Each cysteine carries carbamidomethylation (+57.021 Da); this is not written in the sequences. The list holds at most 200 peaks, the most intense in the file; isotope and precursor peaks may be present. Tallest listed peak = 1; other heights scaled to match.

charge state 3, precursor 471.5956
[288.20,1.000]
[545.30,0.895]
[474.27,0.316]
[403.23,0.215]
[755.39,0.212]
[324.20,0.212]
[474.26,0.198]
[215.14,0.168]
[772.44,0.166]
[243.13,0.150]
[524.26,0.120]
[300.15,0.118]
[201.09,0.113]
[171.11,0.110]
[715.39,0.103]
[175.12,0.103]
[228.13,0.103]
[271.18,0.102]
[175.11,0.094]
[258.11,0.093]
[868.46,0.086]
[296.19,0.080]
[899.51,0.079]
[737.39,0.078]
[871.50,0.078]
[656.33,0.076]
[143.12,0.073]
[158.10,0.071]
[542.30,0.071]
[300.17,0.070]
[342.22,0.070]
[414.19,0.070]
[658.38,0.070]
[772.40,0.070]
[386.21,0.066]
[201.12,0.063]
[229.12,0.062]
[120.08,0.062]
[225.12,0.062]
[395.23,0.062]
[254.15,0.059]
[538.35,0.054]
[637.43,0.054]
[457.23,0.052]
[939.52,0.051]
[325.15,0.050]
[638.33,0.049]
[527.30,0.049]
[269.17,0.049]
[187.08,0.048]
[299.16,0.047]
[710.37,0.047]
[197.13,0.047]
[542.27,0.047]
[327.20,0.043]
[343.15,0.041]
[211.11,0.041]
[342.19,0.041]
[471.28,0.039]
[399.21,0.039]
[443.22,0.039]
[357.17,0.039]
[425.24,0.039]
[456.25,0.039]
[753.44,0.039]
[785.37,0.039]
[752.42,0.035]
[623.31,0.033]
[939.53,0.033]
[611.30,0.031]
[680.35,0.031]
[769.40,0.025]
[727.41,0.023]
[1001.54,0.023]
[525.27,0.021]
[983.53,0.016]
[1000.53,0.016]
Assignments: 175.12 is y1; 288.20 is y2; 403.23 is y3; 474.27 is y4; 545.30 is y5; 658.38 is y6; 715.39 is y7; 772.44 is y8; 871.50 is y9; 1000.53 is y10; 243.13 is b2; 542.27 is b5; 755.39 is b8; 868.46 is b9; 939.52 is b10; 158.10 is y1-17; 271.18 is y2-17; 386.21 is y3-17; 456.25 is y4-18; 457.23 is y4-17; 229.12 is y4-17(2+); 527.30 is y5-18; 983.53 is y10-17; 225.12 is b2-18; 324.20 is b3-18; 395.23 is b4-18; 524.26 is b5-18; 680.35 is b7-18; 737.39 is b8-18; 215.14 is a2; 727.41 is a8; 143.12 is internal VA-28; 171.11 is internal VA; 201.09 is internal AE; 228.13 is internal GGL; 258.11 is internal AAD; 299.16 is internal GGLA; 300.15 is internal VAE; 327.20 is internal VGGL; 357.17 is internal AEVG
Candidate: ELVAEVGGLAADLR
Confidence in the match: very strong
Mods: none
Molecular formula: C61H105N17O21
Monoisotopic mass: 1411.7671 Da
Bonds covered: 11 of 13
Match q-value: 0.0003
Stretches of unproven order: E1-L2, V3-A4

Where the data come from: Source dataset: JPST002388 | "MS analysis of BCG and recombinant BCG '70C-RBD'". Sample conditions: organism: Mycobacterium bovis BCG; medium: Sauton medium; extract: SDS-PAGE gel band, in-gel trypsin digest. Digestion enzyme: trypsin. Data acquired on TripleTOF 5600.